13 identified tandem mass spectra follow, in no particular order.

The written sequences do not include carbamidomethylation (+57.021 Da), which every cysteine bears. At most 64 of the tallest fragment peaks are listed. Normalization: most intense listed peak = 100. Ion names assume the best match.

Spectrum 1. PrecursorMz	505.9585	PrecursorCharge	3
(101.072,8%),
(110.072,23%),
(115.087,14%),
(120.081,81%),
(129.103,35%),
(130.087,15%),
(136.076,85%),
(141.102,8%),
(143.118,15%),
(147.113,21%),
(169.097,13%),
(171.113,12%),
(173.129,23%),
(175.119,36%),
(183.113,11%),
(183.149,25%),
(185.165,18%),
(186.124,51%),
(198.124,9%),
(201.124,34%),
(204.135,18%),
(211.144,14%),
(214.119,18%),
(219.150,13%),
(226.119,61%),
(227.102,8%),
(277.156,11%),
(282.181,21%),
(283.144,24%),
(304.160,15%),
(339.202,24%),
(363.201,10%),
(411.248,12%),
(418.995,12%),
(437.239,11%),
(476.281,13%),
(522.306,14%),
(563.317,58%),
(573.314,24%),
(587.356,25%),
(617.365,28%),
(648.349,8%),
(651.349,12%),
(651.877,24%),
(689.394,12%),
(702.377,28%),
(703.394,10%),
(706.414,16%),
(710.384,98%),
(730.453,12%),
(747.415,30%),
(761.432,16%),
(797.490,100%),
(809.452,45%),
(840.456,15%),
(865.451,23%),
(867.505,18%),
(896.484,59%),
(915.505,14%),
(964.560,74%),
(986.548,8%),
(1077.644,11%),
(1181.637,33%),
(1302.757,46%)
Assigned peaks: y10 (964.560); a3 (186.124); y13 (1302.757); y1-18 (129.103); b13-18 (1181.637); y7 (617.365); y13^2 (651.877); int PQLPH (573.314); int PQL (339.202); immonium H (110.072); y1 (147.113); y9 (867.505); y2 (204.135); b3 (214.119); y1-17 (130.087); y8 (730.453); y11 (1077.644); immonium Q (101.072); b10 (986.548)
Top hit: GGVPQLPHLSAAALGK
Probability: 99%
Elemental formula: C68H114N20O19
Calculated monoisotopic mass: 1514.8569 Da
Bonds covered: 9 of 15

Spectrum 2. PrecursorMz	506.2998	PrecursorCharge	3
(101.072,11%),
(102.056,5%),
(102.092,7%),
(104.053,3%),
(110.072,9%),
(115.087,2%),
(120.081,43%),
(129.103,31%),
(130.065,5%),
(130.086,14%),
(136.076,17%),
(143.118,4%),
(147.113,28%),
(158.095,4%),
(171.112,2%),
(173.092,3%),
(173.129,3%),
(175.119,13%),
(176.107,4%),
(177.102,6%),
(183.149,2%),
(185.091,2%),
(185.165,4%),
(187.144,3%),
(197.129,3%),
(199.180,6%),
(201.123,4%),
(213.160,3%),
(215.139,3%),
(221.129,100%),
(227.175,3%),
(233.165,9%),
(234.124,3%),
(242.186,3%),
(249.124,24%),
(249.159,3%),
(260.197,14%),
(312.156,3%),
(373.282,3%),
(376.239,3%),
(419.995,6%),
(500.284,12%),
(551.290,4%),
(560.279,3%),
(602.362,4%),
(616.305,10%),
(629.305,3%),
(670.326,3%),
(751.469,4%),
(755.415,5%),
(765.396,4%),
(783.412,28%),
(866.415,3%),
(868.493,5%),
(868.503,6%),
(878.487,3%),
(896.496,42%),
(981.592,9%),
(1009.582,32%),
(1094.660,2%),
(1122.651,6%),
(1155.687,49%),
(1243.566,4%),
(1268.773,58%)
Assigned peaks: a2 (221.129); y12 (1268.773); y11 (1155.687); immonium F (120.081); y1-18 (129.103); y1 (147.113); b2 (249.124); y2 (260.197); y1-17 (130.086); int LL-28 (199.180); int IG-28 (143.118); y2-18 (242.186); int TL-18 (197.129); y3^2 (187.144); int LL (227.175); y3 (373.282); int TL (215.139); int PS (185.091); int IG (171.112)
Top hit: TFIGGRPSNTLLIK
Probability: 90%
Elemental formula: C69H117N19O19
Calculated monoisotopic mass: 1515.8773 Da
Bonds covered: 5 of 13

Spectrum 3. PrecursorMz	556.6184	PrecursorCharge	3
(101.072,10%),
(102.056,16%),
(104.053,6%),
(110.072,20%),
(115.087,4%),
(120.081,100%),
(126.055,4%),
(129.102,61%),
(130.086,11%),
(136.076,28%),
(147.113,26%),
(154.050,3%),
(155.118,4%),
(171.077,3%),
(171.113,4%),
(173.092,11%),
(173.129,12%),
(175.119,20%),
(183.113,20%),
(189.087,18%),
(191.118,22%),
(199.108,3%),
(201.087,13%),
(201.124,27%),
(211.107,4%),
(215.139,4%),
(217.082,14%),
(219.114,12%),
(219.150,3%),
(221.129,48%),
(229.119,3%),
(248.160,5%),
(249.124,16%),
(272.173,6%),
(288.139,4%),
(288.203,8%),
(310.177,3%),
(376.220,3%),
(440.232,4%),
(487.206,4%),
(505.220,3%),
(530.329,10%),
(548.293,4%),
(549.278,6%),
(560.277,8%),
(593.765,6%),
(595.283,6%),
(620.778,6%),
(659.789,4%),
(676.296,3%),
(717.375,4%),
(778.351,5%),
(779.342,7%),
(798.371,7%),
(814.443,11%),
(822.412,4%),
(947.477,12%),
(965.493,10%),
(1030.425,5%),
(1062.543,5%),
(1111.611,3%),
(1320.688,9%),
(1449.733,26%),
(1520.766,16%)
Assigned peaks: immonium F (120.081); y1-18 (129.102); y1 (147.113); y13 (1449.733); a2 (191.118); immonium E (102.056); y14 (1520.766); b2 (219.114); y1-17 (130.086); immonium Q (101.072); y12 (1320.688); y10-17^2 (560.277); y2 (248.160)
Top hit: FAEAIRPFDSSQATK
Probability: 90%
Elemental formula: C74H114N20O24
Calculated monoisotopic mass: 1666.8315 Da
Bonds covered: 5 of 14

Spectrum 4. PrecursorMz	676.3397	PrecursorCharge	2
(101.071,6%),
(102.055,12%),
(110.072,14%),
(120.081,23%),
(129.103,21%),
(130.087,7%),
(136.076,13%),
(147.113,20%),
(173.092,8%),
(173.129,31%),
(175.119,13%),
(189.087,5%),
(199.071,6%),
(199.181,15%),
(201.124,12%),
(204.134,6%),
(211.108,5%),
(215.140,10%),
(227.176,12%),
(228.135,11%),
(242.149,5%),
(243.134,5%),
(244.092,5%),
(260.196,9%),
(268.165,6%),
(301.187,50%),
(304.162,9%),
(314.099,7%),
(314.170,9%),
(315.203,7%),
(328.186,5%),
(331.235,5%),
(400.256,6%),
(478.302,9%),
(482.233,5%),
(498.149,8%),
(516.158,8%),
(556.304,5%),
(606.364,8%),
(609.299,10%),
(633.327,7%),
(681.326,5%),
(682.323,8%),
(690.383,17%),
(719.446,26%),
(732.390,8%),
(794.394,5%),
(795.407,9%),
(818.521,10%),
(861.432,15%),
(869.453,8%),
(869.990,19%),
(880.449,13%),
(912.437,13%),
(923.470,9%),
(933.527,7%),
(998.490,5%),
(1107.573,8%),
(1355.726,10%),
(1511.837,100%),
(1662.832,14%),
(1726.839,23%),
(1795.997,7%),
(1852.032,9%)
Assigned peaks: y6 (719.446); immonium F (120.081); y1-18 (129.103); y1 (147.113); a1 (102.055); y7 (818.521); y4 (478.302); y2 (260.196); b5-18 (516.158); y5 (606.364); y1-17 (130.087); y8 (933.527); b3-18 (314.099); b2-18 (199.071); immonium Q (101.071); a2 (189.087); int DVL (328.186); y3 (331.235)
Top hit: ESDSDVLQFALK
Probability: 99%
Elemental formula: C59H94N14O22
Calculated monoisotopic mass: 1350.6667 Da
Bonds covered: 8 of 11

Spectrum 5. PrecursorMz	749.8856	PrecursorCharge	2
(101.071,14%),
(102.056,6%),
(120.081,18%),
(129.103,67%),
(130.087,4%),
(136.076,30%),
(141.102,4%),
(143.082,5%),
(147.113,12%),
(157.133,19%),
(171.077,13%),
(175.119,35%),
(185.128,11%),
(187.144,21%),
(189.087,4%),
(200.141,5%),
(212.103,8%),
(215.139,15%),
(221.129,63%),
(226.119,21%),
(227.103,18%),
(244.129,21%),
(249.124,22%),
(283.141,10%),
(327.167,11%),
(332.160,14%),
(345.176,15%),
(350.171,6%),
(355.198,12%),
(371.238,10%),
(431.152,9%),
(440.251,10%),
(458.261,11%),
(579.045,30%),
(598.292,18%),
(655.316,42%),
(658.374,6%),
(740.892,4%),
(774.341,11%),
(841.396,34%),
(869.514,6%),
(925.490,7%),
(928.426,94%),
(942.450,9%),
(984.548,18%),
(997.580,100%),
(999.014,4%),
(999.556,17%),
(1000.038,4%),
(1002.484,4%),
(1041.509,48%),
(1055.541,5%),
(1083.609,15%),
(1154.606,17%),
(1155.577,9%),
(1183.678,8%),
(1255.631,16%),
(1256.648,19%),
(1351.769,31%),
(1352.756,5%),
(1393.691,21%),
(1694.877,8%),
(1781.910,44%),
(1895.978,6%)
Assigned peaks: y8 (928.426); y9 (1041.509); y6 (655.316); y1 (175.119); y7 (841.396); b2-18 (226.119); b2 (244.129); y5 (598.292); b2-17 (227.103); y10 (1154.606); y11 (1255.631); b3 (345.176); b4 (458.261); b3-18 (327.167); b4-18 (440.251); b6 (658.374)
Top hit: DKTLLSWGPNPDR
Probability: 99%
Elemental formula: C66H103N19O21
Calculated monoisotopic mass: 1497.7576 Da
Bonds covered: 8 of 12

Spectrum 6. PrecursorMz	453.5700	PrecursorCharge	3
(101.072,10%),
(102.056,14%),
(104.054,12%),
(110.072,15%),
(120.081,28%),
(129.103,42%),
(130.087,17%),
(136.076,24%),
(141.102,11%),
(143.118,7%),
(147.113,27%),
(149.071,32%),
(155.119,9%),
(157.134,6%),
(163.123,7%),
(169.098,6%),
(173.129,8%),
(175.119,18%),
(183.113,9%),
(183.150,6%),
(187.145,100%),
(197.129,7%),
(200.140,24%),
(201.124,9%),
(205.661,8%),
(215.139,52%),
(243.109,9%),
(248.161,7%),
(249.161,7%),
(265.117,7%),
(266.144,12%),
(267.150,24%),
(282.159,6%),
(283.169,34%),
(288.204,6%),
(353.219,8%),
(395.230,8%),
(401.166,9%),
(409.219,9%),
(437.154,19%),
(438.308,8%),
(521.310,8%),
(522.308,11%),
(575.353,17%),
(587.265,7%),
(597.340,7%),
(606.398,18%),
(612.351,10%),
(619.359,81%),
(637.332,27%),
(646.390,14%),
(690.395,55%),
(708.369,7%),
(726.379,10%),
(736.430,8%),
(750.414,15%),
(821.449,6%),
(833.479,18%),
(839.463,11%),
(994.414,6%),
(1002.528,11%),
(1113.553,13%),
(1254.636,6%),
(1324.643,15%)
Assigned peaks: y1-18 (129.103); y1 (147.113); a2 (200.140); immonium Y (136.076); y1-17 (130.087); immonium H (110.072); immonium E (102.056); y9-18 (1113.553); y7 (839.463); y8 (1002.528); y6 (726.379); y2-17 (201.124); y5 (597.340); y6-18 (708.369); y7-18 (821.449)
Top hit: NLEYLEHELAK
Probability: 99%
Elemental formula: C61H95N15O20
Calculated monoisotopic mass: 1357.6878 Da
Bonds covered: 5 of 10

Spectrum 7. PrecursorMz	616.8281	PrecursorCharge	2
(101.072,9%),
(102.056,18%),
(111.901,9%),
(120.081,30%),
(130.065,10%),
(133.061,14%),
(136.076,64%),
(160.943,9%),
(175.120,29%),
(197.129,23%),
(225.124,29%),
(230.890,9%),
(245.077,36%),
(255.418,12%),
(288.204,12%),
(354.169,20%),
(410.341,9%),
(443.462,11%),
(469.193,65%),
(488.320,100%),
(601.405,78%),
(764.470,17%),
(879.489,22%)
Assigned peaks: y4 (488.320); y5 (601.405); b4 (469.193); immonium Y (136.076); int ED (245.077); y1 (175.120); b2 (225.124); a2 (197.129); y7 (879.489); b3 (354.169); immonium E (102.056); y6 (764.470); y2 (288.204); immonium Q (101.072)
Top hit: [Gln->pyro-Glu]-QLEDYLSIIR
Probability: 99%
Elemental formula: C56H89N13O18
Calculated monoisotopic mass: 1231.6449 Da
Bonds covered: 7 of 9

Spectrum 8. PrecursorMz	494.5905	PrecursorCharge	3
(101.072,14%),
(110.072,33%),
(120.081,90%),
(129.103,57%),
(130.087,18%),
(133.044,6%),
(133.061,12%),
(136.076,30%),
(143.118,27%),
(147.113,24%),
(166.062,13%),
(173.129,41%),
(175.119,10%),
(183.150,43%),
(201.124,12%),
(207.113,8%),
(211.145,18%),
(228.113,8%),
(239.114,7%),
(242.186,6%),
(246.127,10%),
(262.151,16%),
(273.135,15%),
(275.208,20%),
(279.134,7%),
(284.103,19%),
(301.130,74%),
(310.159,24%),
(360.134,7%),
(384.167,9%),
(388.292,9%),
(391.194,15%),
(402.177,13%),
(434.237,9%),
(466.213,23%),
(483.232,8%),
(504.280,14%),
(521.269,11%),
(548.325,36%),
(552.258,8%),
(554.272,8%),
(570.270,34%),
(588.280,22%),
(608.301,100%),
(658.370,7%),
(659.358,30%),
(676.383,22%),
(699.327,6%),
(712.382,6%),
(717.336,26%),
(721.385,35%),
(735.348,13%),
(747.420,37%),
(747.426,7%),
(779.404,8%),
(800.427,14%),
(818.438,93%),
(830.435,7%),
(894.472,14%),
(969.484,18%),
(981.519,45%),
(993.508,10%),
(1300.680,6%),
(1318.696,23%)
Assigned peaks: immonium F (120.081); b2 (301.130); y1-18 (129.103); y8 (981.519); int TV-28 (173.129); y6 (747.420); y4 (548.325); b5-18 (570.270); immonium H (110.072); y5-17 (659.358); immonium Y (136.076); b6-18 (717.336); y1 (147.113); y11 (1318.696); b5 (588.280); y5 (676.383); y2 (275.208); y1-17 (130.087); a2 (273.135); immonium Q (101.072); b6 (735.348); b3 (402.177); int TV (201.124); b3-18 (384.167); y3 (388.292); b4-18 (483.232); int AQC (360.134); int HT (239.114); y11-18 (1300.680); immonium C(cam) (133.044); int IK (242.186)
Top hit: YHTVSFAQCIKK
Probability: 99%
Elemental formula: C67H104N18O18S
Calculated monoisotopic mass: 1480.7497 Da
Bonds covered: 11 of 11

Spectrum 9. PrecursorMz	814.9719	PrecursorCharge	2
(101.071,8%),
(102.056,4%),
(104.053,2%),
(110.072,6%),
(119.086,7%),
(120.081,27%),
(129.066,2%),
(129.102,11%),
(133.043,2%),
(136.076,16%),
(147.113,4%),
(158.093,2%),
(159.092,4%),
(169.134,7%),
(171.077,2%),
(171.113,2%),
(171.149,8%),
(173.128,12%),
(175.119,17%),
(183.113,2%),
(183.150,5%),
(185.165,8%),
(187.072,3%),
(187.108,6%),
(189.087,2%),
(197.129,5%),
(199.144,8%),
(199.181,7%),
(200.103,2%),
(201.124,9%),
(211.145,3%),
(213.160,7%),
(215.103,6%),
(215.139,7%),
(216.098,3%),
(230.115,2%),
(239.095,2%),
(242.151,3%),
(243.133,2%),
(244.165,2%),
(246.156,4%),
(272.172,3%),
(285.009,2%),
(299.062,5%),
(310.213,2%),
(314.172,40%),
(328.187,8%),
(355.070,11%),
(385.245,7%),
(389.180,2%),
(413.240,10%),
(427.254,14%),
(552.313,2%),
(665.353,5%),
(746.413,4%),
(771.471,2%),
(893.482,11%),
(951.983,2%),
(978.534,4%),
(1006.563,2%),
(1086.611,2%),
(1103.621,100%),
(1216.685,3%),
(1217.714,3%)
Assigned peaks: y10 (1103.621); b3 (314.172); immonium F (120.081); y1 (175.119); int VDVL (427.254); int SI-28 (173.128); y8 (893.482); b4 (413.240); int SI (201.124); a2 (171.149); int DVL (328.187); int VL-28 (185.165); b2 (199.144); a4 (385.245); int VL (213.160); int VD-28 (187.108); int VD (215.103); int LP-28 (183.150); y7 (746.413); y11 (1216.685); int LP (211.145); int SI-18 (183.113); y10^2 (552.313); y1-17 (158.093); int VLP (310.213); y9 (1006.563)
Top hit: VVDVLPLFSINGTVR
Probability: 99%
Elemental formula: C75H125N19O21
Calculated monoisotopic mass: 1627.9297 Da
Bonds covered: 8 of 14

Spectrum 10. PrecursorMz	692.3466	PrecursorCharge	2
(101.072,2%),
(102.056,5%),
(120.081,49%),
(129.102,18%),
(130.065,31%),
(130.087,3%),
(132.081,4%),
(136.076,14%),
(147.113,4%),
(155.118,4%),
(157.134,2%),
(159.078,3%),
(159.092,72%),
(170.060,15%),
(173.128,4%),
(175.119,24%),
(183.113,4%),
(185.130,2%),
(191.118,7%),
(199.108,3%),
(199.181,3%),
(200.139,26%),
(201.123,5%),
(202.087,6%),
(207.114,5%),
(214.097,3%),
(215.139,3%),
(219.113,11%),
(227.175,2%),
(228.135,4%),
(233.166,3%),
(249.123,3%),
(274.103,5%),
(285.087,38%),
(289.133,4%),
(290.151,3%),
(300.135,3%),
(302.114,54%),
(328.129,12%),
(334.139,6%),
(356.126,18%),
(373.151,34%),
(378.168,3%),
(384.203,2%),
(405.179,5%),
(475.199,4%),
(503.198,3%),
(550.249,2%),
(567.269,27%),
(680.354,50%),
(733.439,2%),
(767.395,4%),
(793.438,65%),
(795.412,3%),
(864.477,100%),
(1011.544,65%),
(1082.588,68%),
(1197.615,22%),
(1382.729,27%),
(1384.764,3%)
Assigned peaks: y7 (864.477); immonium W (159.092); y9 (1082.588); y6 (793.438); y8 (1011.544); b2 (302.114); y5 (680.354); immonium F (120.081); b3 (373.151); y4 (567.269); int IN-28 (200.139); y1 (175.119); y10 (1197.615); int AF (219.113); int AF-28 (191.118); int DAF (334.139); int DAFA (405.179); y2-17 (289.133); int IN (228.135); int LI-28 (199.181); int AFA (290.151); y4-17 (550.249); int AL-28 (157.134); int LI (227.175); int AL (185.130)
Top hit: WDAFALINFMR
Probability: 99%
Elemental formula: C66H94N16O15S
Calculated monoisotopic mass: 1382.6805 Da
Bonds covered: 8 of 10

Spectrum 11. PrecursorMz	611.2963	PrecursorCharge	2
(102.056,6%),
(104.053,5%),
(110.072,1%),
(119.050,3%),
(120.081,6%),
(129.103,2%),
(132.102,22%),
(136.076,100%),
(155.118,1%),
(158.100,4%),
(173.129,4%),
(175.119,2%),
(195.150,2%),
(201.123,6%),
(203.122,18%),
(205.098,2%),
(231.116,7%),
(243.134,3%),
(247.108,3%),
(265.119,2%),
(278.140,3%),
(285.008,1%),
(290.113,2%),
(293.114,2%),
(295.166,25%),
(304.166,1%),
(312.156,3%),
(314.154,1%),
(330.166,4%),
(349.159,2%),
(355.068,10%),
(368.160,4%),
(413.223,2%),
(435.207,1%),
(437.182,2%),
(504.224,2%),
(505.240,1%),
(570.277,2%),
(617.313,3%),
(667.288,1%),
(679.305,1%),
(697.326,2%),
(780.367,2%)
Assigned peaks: immonium Y (136.076); y2 (295.166); y1 (132.102); a2 (203.122); b2 (231.116); immonium F (120.081); int SL (201.123); immonium E (102.056); immonium M (104.053); int SLE (330.166); int SL-28 (173.129); int FGY (368.160); int SLE-18 (312.156); int LE (243.134); int EY-28 (265.119); int EY (293.114); int FG (205.098); b7-18 (780.367); b6-18 (667.288); b4 (435.207); int VFG (304.166)
Top hit: MVFGYSLEYL
Probability: 90%
Elemental formula: C59H84N10O16S
Calculated monoisotopic mass: 1220.5787 Da
Bonds covered: 4 of 9

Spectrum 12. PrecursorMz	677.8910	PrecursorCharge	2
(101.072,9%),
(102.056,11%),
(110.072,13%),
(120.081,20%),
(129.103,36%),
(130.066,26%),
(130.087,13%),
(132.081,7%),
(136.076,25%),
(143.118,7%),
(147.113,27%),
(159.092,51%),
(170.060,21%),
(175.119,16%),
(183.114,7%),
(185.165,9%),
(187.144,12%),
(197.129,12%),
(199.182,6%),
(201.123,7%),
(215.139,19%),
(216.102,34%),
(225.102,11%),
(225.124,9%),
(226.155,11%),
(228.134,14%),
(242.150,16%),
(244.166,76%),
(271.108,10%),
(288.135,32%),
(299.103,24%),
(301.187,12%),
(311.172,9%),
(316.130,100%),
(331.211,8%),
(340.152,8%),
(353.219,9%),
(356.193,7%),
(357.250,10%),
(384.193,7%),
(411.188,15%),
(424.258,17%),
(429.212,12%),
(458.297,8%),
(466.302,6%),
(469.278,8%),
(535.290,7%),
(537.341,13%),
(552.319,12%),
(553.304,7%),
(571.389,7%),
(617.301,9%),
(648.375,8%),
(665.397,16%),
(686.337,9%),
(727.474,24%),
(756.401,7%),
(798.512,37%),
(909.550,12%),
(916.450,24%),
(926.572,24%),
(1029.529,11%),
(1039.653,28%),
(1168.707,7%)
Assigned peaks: b2 (316.130); y2 (244.166); immonium W (159.092); y8 (798.512); y1-18 (129.103); a2 (288.135); y10 (1039.653); y1 (147.113); y9 (926.572); y7 (727.474); int IT (215.139); int IQ (242.150); int AGV (228.134); y1-17 (130.087); b3 (429.212); int IT-28 (187.144); int IT-18 (197.129); y9-17 (909.550); y2-18 (226.155); immonium E (102.056); y3 (357.250); immonium Q (101.072); y4 (458.297); y5 (571.389); y11 (1168.707); int QAGV (356.193)
Top hit: WEIQAGVITIPK
Probability: 99%
Elemental formula: C64H103N15O17
Calculated monoisotopic mass: 1353.7656 Da
Bonds covered: 10 of 11

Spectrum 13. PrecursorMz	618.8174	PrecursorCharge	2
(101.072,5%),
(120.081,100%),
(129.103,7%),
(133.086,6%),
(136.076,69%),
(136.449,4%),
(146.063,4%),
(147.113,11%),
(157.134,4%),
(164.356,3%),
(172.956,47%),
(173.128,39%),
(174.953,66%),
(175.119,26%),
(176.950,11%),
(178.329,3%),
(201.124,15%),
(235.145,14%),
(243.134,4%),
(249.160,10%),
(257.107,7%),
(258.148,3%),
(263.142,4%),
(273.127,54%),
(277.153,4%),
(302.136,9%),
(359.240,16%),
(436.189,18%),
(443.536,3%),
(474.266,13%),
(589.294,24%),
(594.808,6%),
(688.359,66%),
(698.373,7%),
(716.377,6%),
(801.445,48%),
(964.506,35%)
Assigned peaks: immonium Y (136.076); y6 (688.359); b2 (273.127); y7 (801.445); y8 (964.506); y1 (175.119); y5 (589.294); b3 (436.189); y3 (359.240); y4 (474.266); int YL-28 (249.160); int YL (277.153); a1 (146.063)
Top hit: [Acetyl]-MVYLVDDLAR
Probability: 99%
Elemental formula: C55H89N13O17S
Calculated monoisotopic mass: 1235.6220 Da
Bonds covered: 7 of 9

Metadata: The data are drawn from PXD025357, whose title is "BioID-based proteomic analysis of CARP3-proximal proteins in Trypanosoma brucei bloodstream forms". The sample was obtained from Trypanosoma brucei. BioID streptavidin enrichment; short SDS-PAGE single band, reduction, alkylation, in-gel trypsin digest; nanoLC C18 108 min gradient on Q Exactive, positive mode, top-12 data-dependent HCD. The digestion used trypsin. Acquired on Q Exactive. Note that fragments of known charge are reported as if singly charged.